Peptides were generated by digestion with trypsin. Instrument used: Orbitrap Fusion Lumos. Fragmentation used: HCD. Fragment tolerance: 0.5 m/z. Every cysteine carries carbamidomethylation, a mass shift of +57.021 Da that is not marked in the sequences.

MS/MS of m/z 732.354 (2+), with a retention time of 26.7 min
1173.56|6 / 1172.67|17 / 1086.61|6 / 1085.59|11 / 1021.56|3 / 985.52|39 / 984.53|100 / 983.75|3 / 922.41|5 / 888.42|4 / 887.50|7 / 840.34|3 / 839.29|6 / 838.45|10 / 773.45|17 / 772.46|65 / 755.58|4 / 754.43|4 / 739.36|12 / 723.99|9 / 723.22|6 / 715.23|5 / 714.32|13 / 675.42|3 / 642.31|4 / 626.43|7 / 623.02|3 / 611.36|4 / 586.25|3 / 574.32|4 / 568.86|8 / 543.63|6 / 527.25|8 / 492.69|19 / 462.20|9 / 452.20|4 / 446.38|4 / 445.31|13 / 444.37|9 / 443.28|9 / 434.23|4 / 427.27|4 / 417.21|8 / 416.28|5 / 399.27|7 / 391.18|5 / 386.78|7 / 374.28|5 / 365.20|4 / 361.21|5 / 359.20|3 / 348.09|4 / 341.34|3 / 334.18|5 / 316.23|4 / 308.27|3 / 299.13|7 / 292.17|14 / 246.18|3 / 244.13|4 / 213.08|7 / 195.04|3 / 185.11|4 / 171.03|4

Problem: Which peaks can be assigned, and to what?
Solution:
y2: 246.18
y3: 374.28
y4: 445.31
y5: 574.32
y6: 675.42
y7: 772.46
y7^2: 386.78
y8: 887.50
y9: 984.53
y9^2: 492.69
y10: 1085.59
y11: 1172.67
b3: 292.17
y4-H2O: 427.27
y7-H2O: 754.43
b4-H2O: 361.21
b5-H2O: 462.20
a5: 452.20
y4 iso1: 446.38
y7 iso1: 773.45
y8 iso1: 888.42
y9 iso1: 985.52
y10 iso1: 1086.61
y11 iso1: 1173.56

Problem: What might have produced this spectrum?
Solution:
  AGYSTPDPTEAQVK (prob. 99%)